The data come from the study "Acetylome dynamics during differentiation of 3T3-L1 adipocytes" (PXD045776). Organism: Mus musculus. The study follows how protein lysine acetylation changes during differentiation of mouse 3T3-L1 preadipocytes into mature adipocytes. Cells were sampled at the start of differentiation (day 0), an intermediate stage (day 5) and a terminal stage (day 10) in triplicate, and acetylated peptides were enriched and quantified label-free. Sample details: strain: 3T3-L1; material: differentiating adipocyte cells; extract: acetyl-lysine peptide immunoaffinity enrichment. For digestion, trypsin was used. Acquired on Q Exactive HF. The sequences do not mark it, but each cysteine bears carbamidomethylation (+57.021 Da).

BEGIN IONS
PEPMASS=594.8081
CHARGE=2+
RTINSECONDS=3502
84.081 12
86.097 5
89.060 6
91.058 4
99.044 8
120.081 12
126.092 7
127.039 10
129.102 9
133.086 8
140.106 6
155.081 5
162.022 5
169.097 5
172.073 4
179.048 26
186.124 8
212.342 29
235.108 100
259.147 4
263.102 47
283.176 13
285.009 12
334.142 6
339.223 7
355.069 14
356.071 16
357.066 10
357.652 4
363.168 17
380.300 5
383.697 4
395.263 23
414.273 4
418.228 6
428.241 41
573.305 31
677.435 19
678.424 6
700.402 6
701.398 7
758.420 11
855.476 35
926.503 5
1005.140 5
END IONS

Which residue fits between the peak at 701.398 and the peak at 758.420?
With a residue mass of 57.021, glycine (G) matches the gap of 57.022.

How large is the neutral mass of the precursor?
Result 1187.602 Da; calc: (m/z − 1.00728) × 2.

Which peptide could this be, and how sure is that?
1) DFAPGKPLK(+56.03)C - highly likely, 90%

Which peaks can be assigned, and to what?
immonium K-NH3 84.081, immonium L/I 86.097, immonium F 120.081, internal-PG 155.081, internal-AP 169.097, y1 179.048, internal-GK 186.124, a2 235.108, b2 263.102, internal-PGK 283.176, b3 334.142, y2 363.168, internal-PLK(+56.03) 395.263, y7^2+ 428.241, y4 573.305, internal-PGKPLK(+56.03) 677.435, y5 701.398, y6 758.420, y7 855.476, y8 926.503